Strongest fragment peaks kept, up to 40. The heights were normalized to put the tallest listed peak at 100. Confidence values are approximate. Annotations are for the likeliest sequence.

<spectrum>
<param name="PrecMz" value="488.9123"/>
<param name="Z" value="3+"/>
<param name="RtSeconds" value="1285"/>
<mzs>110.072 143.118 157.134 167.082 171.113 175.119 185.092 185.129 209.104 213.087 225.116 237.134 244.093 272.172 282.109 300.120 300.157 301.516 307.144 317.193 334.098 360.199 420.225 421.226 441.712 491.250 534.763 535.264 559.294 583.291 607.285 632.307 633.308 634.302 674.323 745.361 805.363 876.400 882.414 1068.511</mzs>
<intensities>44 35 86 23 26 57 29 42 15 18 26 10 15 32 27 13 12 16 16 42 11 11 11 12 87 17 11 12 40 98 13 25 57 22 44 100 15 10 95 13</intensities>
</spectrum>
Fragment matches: 175.12 (y1 +R), 360.20 (y3 +NA), 559.29 (y5 +QA), 674.32 (y6 +D), 745.36 (y7 +A), 882.41 (y8 +H), 441.71 (y8^2+), 491.25 (y9^2+ +V), 1068.51 (y10 +S), 534.76 (y10^2+), 583.29 (y11^2+ +P), 185.13 (b2 +LA), 300.16 (b3 +D), 157.13 (a2), 167.08 (int PS-H2O), 185.09 (int PS), 209.10 (int HA), 213.09 (int DP), 237.13 (int VH), 244.09 (int DQ), 282.11 (int DPS-H2O), 300.12 (int DPS), 607.29 (int PSVHAD), 110.07 (imm. H), 535.26 (y10^2+ iso1)
Interpretation: LADPSVHADQANAR [0.99]
PTMs: none | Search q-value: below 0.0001 | From protein: Peptide chain release factor 1 (prfA, A0ABY6ICG0) | Position in protein: 19-32 | Species: Streptomyces peucetius | Order not shown by the fragments: L1-A2, Q10-A11, N12-A13

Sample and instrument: The specimen is from Streptomyces peucetius subsp. caesius. The industrial Streptomyces peucetius strain G001 was engineered with aclarubicin and rhodomycin pathway genes and a dnrS deletion to produce N,N-dimethylated anthracyclines. Label-free quantitative proteomics of the engineered strain MAG304, grown in E1 medium and harvested after 2, 3 or 4 days, was used to check whether the P450 DoxA is abundant enough. The proteins were cleaved with trypsin. The spectra come from Q Exactive HF, and fragmentation was by HCD.